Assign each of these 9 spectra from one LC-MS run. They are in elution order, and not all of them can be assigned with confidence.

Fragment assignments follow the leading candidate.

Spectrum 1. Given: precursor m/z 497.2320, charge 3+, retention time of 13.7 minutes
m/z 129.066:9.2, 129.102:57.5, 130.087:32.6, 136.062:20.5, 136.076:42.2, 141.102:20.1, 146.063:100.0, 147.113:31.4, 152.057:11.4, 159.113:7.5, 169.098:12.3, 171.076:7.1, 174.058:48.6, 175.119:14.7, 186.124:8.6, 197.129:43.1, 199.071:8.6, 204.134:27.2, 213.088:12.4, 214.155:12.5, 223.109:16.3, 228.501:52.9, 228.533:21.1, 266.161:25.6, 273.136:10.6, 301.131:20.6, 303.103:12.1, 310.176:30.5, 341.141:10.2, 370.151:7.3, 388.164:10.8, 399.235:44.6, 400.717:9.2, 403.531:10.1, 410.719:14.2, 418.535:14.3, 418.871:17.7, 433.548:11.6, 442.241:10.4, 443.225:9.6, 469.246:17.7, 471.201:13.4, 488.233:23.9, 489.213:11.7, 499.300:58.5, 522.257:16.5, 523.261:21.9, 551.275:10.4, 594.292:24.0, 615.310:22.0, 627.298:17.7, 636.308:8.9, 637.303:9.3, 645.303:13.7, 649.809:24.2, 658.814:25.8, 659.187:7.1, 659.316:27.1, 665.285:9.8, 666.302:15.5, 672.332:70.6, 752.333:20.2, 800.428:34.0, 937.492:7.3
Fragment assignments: no ion series assigned
Ranked matches: unknown

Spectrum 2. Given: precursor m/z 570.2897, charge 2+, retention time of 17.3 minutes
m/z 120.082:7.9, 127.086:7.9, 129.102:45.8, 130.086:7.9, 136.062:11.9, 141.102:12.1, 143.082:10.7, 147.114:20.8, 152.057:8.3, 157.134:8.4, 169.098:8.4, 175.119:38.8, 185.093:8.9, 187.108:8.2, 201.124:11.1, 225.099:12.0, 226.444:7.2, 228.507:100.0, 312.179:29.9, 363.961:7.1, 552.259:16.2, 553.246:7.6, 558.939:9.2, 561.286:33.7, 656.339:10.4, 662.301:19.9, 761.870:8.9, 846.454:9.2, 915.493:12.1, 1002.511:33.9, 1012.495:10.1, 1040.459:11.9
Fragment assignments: no ion series assigned
Ranked matches: not identified

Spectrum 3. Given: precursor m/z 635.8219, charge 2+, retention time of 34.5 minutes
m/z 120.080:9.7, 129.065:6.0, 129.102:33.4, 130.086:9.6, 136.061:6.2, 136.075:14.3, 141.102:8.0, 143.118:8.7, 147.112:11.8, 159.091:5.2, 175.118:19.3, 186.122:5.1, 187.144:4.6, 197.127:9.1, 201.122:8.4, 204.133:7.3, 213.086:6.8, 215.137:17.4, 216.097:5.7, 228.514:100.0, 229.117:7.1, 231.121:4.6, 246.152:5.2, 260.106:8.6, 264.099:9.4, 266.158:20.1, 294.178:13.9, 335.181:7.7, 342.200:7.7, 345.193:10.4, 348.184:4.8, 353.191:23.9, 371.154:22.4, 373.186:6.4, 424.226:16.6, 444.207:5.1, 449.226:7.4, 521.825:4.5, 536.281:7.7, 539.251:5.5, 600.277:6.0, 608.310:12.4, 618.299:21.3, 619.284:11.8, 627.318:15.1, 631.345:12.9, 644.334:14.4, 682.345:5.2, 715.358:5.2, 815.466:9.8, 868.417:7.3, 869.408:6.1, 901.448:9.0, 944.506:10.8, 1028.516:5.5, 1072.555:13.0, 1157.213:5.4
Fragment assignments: no ion series assigned
Ranked matches: unidentified

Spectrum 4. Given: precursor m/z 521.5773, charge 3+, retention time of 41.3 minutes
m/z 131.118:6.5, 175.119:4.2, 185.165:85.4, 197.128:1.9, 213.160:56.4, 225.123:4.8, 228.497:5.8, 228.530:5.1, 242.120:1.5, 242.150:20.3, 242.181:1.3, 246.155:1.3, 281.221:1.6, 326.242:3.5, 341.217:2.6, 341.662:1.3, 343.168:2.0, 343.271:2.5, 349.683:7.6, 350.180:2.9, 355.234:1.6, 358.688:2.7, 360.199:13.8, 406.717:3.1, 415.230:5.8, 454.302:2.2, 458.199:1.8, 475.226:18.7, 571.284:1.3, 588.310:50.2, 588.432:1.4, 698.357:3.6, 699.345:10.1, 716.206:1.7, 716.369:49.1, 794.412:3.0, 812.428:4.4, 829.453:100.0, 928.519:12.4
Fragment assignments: y1 +R at 175.119 | y4 +AGG at 360.199 | y5 +D at 475.226 | b7 at 716.369 | b7++ at 358.688 | y4-NH3 at 343.168 | y5-NH3 at 458.199 | b7-H2O at 698.357 | b7-H2O++ at 349.683
Ranked matches: {"SRAGRGMEWGDAGGR": "70%"}
Looks chimeric with: IVLQIDNAR [z=2] - b2 at 213.160 | y2 at 246.155 | b3 at 326.242 | b4 at 454.302 | y5 at 588.310 | y7 at 829.453 | y8 at 928.519

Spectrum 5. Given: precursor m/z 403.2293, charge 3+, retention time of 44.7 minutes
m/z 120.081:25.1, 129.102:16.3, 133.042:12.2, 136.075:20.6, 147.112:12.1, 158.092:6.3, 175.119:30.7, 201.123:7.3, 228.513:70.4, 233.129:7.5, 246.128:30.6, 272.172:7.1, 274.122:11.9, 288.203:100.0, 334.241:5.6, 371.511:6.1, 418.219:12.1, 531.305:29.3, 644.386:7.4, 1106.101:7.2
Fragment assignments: no ion series assigned
Ranked matches: none found

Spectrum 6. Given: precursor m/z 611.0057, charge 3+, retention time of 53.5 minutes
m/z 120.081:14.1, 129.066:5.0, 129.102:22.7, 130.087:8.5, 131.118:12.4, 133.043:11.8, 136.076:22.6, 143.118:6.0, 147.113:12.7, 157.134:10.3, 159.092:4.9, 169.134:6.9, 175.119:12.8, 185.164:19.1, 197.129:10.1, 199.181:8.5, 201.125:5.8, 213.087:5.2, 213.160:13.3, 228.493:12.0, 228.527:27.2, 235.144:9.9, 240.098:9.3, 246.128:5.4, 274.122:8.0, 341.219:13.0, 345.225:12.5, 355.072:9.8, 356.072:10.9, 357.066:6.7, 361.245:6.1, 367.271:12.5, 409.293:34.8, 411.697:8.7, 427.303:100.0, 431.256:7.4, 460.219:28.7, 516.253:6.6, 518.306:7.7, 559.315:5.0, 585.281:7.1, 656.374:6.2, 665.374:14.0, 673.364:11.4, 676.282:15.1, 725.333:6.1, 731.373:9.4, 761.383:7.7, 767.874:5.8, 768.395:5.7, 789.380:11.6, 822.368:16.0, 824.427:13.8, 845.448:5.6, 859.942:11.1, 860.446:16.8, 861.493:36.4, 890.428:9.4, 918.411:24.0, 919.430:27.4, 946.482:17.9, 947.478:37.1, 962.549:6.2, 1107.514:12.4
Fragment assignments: no ion series assigned
Ranked matches: none found

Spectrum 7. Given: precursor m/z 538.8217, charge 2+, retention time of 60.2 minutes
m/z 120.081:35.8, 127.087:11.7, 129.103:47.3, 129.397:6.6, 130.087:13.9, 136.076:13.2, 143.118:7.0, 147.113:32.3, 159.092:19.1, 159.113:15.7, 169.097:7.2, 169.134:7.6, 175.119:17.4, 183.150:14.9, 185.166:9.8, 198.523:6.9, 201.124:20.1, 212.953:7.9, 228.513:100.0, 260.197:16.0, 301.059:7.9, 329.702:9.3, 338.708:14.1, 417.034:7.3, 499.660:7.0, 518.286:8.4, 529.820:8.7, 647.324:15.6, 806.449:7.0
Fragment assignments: no ion series assigned
Ranked matches: none found

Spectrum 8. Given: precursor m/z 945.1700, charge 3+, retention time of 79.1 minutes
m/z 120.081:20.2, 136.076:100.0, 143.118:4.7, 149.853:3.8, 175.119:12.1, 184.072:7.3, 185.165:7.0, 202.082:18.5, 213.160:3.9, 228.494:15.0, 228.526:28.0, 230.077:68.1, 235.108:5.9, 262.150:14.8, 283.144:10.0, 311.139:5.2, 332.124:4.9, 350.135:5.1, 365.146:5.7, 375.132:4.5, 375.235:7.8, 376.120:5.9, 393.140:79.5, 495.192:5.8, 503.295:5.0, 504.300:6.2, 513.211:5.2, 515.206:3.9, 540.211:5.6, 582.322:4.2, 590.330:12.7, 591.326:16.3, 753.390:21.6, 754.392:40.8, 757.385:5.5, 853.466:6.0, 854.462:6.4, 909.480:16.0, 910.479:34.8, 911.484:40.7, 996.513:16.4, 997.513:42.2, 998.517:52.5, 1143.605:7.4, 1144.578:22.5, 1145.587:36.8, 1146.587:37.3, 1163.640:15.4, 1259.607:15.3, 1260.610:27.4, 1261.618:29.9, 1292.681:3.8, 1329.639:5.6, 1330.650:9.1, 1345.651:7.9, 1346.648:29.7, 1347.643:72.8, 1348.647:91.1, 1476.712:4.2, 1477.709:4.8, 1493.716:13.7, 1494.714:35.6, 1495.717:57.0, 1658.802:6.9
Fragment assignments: y11 at 1163.640 | y11++ at 582.322 | y12 +E at 1292.681 | b2 +VL at 213.160 | a2 at 185.165
Ranked matches: {"VLGETANILETGETLEPAGAHLVLEEK": "45%"}

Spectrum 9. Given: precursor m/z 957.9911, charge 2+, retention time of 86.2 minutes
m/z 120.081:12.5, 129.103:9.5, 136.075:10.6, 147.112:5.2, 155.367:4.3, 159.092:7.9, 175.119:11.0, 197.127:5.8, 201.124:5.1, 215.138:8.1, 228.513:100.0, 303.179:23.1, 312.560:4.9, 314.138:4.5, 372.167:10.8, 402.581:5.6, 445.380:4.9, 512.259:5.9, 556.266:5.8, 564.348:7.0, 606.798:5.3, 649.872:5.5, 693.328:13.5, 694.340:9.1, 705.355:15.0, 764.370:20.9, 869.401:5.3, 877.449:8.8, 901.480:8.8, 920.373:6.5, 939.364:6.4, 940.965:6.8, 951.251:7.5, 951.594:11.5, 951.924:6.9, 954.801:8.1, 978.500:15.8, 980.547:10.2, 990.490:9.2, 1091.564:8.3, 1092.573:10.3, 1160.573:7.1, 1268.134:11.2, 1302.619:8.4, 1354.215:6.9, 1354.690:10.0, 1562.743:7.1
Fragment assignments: no ion series assigned
Ranked matches: not identified

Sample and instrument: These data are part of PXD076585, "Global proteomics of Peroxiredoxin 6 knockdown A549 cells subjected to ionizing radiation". The sample is from Homo sapiens. Experimental condition: strain: A549; material: cells. The proteins underwent trypsin digestion. For these measurements the instrument was Orbitrap Exploris 480 and fragmentation was done by HCD.